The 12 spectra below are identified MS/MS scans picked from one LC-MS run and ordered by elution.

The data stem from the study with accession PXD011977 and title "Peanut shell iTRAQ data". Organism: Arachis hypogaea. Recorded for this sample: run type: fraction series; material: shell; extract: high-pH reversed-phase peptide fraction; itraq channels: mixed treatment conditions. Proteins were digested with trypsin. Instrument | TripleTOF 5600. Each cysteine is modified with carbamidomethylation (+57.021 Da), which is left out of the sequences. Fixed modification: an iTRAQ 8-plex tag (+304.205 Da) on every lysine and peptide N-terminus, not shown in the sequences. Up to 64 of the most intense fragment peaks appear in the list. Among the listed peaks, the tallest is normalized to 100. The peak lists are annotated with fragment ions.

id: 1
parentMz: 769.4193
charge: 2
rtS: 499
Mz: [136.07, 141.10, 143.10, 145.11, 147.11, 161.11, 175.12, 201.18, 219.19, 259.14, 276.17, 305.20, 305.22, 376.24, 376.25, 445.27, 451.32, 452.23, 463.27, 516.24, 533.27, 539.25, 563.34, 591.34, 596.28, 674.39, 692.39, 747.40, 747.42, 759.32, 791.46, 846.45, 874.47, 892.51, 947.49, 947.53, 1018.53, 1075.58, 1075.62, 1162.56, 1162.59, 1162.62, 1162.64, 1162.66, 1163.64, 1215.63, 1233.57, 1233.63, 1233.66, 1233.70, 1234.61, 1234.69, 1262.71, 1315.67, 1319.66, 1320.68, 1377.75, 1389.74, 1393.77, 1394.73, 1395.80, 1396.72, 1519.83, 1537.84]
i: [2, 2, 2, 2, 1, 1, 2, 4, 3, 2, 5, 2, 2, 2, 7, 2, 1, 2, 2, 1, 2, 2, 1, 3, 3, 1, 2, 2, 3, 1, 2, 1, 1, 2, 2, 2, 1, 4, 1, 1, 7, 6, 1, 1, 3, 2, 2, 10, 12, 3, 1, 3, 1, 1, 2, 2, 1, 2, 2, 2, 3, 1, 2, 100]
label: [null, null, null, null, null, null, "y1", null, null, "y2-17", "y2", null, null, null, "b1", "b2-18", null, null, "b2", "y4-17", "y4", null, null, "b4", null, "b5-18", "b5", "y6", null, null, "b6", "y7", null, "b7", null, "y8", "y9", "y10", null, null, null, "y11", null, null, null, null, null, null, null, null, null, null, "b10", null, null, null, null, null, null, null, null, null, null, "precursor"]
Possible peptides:
1) ASGATVTIQETR [high, 98%]

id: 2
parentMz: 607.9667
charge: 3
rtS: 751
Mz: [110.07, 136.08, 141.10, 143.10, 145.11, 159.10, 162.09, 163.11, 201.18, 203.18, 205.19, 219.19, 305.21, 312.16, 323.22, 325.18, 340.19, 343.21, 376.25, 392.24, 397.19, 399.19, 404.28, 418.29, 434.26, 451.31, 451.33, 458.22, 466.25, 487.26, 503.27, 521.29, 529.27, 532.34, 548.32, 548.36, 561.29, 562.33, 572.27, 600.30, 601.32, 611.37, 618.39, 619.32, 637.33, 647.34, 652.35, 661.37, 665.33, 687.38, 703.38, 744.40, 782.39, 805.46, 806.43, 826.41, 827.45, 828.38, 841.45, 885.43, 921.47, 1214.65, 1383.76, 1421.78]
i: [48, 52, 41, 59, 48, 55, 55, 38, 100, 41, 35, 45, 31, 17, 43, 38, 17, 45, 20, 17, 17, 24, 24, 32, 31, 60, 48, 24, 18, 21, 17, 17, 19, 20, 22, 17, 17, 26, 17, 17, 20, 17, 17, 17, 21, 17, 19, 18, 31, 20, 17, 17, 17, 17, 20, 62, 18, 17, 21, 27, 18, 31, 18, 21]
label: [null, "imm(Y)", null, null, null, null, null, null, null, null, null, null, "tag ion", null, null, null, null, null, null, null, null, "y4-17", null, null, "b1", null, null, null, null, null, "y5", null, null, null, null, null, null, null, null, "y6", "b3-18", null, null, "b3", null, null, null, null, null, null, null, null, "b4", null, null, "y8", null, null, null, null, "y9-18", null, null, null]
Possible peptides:
1) EQGYTIPEPSSPGR [fairly high, 90%]

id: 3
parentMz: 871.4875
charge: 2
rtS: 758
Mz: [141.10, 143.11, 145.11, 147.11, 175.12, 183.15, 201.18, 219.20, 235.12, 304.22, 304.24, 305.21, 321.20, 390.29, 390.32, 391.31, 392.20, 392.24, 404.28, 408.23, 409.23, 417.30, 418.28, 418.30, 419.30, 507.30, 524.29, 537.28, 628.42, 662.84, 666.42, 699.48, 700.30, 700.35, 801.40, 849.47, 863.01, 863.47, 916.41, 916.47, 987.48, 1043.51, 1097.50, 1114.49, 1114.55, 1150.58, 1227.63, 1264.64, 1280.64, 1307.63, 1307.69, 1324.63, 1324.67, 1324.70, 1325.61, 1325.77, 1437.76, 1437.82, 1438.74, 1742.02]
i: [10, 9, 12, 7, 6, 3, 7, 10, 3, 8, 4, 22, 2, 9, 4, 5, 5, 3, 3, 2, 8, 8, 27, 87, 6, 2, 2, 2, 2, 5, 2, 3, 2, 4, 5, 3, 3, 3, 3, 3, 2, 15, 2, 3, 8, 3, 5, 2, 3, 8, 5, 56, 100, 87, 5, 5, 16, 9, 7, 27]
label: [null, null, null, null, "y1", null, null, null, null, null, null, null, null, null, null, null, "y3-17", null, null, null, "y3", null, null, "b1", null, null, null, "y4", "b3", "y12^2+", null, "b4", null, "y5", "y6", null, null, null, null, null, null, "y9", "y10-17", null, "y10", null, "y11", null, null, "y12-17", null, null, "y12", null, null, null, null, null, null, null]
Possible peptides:
1) IPLAGGQTYQPHR [high, 99%]

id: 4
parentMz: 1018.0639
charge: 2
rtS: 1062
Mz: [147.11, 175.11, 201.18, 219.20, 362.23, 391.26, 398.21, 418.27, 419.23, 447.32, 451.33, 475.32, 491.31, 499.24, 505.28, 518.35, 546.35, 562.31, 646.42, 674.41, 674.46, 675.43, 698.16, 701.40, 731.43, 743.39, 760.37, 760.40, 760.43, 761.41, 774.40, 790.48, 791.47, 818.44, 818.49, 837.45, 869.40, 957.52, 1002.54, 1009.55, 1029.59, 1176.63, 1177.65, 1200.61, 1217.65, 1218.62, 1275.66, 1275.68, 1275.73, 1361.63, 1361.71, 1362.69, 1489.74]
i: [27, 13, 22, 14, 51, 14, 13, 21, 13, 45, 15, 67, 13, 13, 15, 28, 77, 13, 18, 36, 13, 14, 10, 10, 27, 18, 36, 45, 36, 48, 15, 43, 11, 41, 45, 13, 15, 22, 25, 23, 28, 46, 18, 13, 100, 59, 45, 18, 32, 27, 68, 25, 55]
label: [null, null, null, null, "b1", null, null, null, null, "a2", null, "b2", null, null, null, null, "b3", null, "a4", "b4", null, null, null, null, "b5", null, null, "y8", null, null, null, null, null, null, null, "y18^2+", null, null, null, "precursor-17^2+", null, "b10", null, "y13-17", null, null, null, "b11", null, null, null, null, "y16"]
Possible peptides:
1) GLAQGSPGGFVPASSGVSR [fairly high, 90%]

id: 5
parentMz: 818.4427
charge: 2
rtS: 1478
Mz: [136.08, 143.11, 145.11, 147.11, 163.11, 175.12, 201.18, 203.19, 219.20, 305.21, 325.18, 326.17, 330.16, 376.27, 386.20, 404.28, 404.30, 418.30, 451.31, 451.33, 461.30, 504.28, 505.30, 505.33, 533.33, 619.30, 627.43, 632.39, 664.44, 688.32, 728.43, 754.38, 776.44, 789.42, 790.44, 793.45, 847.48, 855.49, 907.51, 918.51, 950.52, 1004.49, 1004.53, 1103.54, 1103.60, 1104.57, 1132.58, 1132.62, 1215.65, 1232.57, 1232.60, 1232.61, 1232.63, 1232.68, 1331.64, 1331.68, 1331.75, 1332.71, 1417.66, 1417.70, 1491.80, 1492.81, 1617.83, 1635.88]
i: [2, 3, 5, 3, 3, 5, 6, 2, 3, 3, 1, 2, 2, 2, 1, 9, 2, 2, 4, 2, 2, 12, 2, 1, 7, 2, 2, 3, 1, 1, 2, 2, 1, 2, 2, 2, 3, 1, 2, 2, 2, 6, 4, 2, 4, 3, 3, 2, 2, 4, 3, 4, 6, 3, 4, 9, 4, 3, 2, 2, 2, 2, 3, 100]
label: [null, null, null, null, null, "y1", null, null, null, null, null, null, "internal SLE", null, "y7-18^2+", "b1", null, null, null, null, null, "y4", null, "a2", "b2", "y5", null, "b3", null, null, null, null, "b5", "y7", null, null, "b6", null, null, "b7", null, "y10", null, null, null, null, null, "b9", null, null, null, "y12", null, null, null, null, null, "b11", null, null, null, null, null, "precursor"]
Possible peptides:
1) VEVGSAAVDSLER [high, 99%]

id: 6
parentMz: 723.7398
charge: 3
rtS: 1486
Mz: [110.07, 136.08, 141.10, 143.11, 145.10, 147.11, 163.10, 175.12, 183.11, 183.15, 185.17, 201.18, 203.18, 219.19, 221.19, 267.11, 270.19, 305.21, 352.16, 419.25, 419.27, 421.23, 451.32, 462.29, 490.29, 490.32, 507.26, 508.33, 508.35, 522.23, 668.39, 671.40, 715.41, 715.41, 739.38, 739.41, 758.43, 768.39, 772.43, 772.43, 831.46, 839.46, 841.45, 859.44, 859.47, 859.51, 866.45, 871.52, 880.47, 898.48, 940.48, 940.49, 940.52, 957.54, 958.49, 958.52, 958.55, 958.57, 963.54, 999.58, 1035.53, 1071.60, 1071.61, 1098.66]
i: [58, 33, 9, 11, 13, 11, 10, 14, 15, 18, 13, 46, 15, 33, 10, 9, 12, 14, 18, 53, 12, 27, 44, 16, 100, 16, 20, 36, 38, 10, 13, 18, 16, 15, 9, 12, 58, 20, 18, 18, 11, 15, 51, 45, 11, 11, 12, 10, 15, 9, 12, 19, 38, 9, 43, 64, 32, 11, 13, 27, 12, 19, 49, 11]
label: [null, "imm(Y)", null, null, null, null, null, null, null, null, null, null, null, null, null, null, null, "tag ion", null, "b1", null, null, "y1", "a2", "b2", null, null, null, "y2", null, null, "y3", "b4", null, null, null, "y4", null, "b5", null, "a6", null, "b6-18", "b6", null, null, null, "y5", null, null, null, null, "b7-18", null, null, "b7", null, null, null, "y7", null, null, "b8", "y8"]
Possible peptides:
1) NAPQGSVLVGAISYGK [high, 99%]

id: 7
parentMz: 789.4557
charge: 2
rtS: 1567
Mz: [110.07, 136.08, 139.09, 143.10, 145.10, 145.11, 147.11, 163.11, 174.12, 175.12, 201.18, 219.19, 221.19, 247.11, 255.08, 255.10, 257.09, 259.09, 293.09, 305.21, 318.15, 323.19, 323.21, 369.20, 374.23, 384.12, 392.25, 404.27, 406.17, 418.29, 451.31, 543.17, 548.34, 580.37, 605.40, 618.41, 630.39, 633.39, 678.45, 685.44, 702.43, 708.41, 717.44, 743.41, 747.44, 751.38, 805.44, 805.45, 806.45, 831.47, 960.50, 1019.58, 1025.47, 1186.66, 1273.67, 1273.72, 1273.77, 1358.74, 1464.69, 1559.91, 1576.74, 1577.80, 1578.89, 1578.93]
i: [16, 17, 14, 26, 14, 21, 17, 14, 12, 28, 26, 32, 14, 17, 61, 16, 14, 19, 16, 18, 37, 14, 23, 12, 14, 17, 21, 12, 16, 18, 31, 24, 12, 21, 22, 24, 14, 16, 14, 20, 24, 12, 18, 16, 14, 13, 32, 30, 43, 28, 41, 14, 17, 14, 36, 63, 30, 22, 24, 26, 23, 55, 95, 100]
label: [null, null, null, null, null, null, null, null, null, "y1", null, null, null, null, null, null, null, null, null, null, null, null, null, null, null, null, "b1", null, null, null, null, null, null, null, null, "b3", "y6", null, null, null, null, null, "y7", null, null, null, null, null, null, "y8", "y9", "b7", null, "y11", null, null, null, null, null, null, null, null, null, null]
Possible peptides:
1) SLIENSAITLGR [fairly high, 90%]

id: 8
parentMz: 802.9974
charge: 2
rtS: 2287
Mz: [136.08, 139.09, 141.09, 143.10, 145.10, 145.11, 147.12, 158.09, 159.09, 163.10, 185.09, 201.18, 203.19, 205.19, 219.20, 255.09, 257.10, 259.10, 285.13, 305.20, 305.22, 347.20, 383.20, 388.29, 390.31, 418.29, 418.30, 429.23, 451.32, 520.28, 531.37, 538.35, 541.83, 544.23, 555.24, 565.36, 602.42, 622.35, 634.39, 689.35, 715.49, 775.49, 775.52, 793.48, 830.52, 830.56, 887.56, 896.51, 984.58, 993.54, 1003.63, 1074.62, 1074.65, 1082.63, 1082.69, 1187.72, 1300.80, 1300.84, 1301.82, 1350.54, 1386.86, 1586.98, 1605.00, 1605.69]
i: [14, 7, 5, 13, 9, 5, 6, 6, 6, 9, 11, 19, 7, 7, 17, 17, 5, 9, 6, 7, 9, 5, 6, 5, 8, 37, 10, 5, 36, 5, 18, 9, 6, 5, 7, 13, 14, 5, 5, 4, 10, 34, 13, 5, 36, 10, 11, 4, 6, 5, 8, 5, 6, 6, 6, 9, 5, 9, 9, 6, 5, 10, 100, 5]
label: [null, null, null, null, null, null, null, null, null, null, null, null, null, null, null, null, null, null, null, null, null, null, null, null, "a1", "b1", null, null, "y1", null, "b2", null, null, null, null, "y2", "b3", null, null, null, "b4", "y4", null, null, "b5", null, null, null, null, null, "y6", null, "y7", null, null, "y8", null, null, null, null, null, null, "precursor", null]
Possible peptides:
1) LIALDPLNK [high, 99%]

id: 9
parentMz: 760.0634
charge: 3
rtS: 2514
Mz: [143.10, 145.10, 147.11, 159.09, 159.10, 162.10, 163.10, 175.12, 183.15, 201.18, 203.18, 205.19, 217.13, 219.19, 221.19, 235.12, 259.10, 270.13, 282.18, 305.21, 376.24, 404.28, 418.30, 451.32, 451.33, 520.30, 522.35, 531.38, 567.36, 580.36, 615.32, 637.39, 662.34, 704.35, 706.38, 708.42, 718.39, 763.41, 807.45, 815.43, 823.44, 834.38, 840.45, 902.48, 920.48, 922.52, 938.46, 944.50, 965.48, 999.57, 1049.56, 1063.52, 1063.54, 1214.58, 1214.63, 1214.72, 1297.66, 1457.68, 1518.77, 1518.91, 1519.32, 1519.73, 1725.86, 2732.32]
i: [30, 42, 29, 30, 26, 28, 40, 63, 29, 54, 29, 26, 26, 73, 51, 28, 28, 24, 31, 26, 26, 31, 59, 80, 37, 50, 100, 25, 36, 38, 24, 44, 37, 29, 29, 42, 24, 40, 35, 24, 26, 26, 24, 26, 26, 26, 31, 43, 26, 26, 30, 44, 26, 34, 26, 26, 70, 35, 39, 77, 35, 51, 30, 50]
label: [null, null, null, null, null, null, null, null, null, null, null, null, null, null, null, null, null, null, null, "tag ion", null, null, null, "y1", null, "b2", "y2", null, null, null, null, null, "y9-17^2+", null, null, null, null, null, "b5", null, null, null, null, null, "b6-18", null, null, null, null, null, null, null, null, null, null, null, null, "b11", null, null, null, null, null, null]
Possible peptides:
1) SQVTSMFGAEDLWAK [fairly high, 90%]

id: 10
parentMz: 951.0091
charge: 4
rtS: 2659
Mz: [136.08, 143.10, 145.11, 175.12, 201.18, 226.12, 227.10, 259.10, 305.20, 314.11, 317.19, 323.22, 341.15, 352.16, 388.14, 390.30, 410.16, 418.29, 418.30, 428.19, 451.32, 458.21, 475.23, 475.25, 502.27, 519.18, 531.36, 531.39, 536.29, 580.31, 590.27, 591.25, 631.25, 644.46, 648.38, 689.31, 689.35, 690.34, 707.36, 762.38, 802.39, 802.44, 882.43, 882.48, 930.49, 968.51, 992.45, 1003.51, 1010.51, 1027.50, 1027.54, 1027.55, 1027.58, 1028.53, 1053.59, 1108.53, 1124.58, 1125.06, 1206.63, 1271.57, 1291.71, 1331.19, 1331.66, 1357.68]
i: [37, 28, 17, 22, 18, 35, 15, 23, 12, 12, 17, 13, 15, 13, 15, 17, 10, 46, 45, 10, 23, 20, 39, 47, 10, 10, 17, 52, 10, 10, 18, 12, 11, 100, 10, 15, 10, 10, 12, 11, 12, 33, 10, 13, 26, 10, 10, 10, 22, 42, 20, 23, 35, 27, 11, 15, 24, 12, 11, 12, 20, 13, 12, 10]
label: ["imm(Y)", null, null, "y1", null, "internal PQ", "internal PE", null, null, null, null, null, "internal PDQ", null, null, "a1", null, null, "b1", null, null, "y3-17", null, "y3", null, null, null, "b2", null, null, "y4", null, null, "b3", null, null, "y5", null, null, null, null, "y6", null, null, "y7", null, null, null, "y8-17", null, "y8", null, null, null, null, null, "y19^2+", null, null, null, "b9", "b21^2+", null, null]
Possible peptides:
1) ILLPDQSYGVYPEPRPLDSSEIPQIVDHYR [fairly high, 90%]

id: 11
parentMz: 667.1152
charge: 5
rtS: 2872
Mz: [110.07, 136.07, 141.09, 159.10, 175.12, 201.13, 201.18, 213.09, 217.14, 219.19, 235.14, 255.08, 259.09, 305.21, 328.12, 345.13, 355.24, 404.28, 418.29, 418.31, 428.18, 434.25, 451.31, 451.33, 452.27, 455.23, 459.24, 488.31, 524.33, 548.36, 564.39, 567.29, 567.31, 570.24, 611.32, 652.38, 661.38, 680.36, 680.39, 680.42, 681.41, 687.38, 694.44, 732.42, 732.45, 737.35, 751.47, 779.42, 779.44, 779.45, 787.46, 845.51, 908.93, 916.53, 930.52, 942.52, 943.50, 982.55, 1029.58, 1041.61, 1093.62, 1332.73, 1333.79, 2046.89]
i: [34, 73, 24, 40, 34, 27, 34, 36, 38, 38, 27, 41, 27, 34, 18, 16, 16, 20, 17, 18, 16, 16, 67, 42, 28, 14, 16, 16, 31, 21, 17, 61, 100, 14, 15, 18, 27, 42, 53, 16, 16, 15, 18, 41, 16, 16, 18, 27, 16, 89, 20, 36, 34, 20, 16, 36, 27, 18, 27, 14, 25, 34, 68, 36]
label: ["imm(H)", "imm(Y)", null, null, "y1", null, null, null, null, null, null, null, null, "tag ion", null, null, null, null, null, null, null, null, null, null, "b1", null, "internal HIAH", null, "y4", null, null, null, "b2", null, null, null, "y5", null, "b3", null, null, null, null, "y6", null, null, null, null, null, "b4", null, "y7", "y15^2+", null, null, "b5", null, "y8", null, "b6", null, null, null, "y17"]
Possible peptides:
1) FDLVYVMIDDPDDQTDYHIAHHIVR [high, 99%]

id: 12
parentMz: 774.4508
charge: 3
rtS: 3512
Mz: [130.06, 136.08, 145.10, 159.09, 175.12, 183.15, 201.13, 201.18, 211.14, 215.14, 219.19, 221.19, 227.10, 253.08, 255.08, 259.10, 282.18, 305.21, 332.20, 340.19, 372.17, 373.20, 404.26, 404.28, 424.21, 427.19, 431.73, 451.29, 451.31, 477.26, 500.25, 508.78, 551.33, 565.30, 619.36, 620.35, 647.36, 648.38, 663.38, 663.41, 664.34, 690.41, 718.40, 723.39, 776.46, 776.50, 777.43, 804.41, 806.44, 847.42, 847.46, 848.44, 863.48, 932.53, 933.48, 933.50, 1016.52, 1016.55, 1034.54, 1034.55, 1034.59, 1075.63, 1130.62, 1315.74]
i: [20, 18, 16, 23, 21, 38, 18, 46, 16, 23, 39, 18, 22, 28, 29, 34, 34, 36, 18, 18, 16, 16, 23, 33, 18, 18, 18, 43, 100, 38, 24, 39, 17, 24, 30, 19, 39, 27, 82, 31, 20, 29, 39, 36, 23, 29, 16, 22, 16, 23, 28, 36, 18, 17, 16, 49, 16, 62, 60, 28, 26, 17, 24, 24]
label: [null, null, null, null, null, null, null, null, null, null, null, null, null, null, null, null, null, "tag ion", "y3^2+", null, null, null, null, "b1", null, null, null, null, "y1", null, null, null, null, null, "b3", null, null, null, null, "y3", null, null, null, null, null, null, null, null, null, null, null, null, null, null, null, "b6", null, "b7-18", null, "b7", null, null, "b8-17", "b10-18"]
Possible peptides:
1) VTNWGATLVSLVLPDK [fairly high, 90%]